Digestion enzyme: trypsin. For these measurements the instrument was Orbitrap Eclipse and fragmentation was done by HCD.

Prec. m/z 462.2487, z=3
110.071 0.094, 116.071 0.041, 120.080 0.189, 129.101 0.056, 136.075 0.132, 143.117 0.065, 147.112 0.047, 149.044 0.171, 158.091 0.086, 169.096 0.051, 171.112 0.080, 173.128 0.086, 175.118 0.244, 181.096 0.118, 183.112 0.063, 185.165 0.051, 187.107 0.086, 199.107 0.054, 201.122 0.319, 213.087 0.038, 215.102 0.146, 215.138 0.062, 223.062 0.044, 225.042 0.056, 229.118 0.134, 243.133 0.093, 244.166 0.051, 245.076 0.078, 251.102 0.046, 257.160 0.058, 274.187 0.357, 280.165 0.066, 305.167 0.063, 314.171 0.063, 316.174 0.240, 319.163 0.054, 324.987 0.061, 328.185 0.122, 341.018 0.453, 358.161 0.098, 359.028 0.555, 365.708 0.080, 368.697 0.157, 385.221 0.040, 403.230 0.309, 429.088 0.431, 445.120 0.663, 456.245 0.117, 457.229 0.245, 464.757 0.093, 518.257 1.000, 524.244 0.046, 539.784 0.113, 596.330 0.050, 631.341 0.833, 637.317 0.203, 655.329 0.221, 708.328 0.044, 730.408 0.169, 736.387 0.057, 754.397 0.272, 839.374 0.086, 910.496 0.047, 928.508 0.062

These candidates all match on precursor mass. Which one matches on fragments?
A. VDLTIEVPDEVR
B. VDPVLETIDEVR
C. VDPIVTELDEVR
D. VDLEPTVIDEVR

Answer D: VDLEPTVIDEVR. The counts of b and y ions that match are 6 for A, 8 for B, 8 for C and 15 for D.

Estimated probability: 99%
Fragment matches: 518.257 y4, 631.341 y5, 274.187 y2, 201.122 internal-TV, 403.230 y3, 754.397 b7, 457.229 b4, 175.118 y1, 316.174 y5++, 655.329 b6, 637.317 b6-H2O, 730.408 y6, 215.102 b2, 229.118 internal-DL, 328.185 b3, 181.096 internal-PT-H2O, 456.245 precursor-H2O+++, 358.161 internal-DLE, 243.133 internal-LE, 464.757 y8++, 158.091 y1-NH3, 187.107 a2, 173.128 internal-TV-CO, 365.708 y6++, 171.112 internal-PT-CO, 245.076 internal-DE, 183.112 internal-TV-H2O, 928.508 y8, 215.138 internal-LE-CO, 257.160 y2-NH3, 736.387 b7-H2O, 199.107 internal-PT, 910.496 y8-H2O, 385.221 y3-H2O